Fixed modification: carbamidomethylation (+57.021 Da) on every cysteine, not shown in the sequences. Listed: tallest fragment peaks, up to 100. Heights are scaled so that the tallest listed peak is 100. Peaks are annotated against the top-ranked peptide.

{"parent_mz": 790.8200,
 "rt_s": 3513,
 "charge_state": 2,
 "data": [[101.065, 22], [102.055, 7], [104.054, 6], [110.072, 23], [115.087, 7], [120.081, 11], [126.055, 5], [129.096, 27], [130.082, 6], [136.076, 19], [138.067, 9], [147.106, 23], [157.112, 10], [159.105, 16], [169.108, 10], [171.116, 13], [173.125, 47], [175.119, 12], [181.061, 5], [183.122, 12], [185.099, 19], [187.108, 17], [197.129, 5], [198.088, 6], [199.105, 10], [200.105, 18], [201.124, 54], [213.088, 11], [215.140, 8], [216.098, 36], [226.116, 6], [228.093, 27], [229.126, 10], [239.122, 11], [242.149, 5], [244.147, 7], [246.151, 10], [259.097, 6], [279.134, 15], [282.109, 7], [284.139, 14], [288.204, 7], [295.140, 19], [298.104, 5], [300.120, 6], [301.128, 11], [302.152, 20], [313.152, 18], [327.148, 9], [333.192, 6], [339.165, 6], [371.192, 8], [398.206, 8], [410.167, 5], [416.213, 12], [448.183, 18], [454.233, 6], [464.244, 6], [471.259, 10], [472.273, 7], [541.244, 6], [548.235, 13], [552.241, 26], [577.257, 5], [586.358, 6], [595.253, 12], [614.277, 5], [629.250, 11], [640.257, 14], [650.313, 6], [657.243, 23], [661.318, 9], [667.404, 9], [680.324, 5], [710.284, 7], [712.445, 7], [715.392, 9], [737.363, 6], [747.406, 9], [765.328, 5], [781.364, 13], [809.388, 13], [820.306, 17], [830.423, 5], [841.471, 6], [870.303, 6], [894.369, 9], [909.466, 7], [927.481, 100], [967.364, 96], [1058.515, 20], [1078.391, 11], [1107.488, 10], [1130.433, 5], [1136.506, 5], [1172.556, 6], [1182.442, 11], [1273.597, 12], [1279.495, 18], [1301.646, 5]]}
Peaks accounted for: 448.183 is y3+ | 595.253 is y4+ | 710.284 is y5+ | 870.303 is y6+ | 967.364 is y7+ | 1182.442 is y9+ | 1279.495 is y10+ | 640.257 is y10++ | 187.108 is b2+ | 614.277 is b6+ | 1078.391 is y8-NH3+ | 102.055 is Imm-E | 110.072 is Imm-H | 120.081 is Imm-F | 136.076 is Imm-Y
Proposed peptide: VSDPSQPCDFHYE
Probability correct: 0.99
Chemical formula: C68H93N17O25S
Precursor mass error: +0.3 ppm
Bond coverage: 8 of 12
Source protein: Mucin-5B (MUC5B, Q9HC84)
Protein's organism: Homo sapiens
Neutral mass: 1579.625 Da
Specificity: one end was not made by the enzyme
Order not shown by the fragments: V1-S2, S5-Q6, H11-E13

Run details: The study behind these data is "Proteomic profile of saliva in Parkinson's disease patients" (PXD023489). The sample was sourced from Homo sapiens. Sample details: material: saliva. Protease for the digest: trypsin. The peptides were measured on Q Exactive.